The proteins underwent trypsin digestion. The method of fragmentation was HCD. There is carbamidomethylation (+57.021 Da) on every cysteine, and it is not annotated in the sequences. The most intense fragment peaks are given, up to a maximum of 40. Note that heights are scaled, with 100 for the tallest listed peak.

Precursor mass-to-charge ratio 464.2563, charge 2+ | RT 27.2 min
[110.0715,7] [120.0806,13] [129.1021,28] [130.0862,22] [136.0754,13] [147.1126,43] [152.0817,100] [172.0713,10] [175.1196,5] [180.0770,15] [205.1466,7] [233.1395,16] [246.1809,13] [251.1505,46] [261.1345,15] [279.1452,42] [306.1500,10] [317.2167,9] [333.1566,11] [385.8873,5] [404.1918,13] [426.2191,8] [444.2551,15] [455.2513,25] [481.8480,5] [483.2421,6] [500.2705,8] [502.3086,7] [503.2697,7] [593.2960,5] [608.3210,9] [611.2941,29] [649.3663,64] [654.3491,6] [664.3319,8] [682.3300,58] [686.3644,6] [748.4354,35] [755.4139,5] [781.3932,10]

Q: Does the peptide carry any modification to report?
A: Yep: acetylation on the N-terminus.

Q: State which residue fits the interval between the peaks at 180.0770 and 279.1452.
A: A residue mass of 99.0684, that of valine (V), matches the observed gap of 99.0682.

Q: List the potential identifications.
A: [Acetyl]-HVFGQAVK
Confidence: 0.99

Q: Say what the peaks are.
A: y(1) = 147.11, y(2) = 246.18, y(3) = 317.22, y(6) = 649.37, y(7) = 748.44, b(1) = 180.08, b(2) = 279.15, b(5) = 611.29, b(5)²⁺ = 306.15, b(6) = 682.33, b(7) = 781.39, y(1)-H2O = 129.10, y(1)-NH3 = 130.09, b(2)-H2O = 261.13, b(6)-NH3²⁺ = 333.16, a(1) = 152.08, a(2) = 251.15, parent-H2O²⁺ = 455.25, int FGQA = 404.19, immonium H = 110.07, immonium F = 120.08

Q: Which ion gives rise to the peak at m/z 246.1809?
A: mz=246.1809; ion=y(2); description=the last 2 residues (VK), charge 1+